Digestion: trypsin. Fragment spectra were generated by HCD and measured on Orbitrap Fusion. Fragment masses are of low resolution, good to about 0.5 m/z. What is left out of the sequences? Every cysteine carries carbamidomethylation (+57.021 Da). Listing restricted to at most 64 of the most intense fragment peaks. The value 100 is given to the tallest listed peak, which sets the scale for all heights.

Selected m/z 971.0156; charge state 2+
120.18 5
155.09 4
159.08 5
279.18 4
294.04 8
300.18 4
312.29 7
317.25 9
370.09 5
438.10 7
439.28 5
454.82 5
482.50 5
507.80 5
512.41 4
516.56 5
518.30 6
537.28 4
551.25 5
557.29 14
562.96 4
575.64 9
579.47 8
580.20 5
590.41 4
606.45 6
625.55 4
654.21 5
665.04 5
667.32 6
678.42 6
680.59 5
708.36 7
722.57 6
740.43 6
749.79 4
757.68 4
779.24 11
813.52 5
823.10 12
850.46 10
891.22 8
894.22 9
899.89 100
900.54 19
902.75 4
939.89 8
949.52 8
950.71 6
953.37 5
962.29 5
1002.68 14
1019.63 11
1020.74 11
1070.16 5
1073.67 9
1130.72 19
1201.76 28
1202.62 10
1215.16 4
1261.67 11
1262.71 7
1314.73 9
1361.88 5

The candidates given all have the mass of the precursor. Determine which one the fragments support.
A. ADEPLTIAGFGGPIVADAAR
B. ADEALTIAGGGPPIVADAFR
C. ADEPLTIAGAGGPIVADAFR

Candidate C: ADEPLTIAGAGGPIVADAFR.

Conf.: good, 90%
Peaks accounted for: 579.47 y5, 678.42 y6, 1002.68 y10, 1073.67 y11, 1130.72 y12, 1201.76 y13, 1314.73 y14, 740.43 b7, 722.57 b7-H2O, 850.46 b9-H2O, 962.29 precursor-H2O 2+, 120.18 immonium F, 1202.62 y13 isotope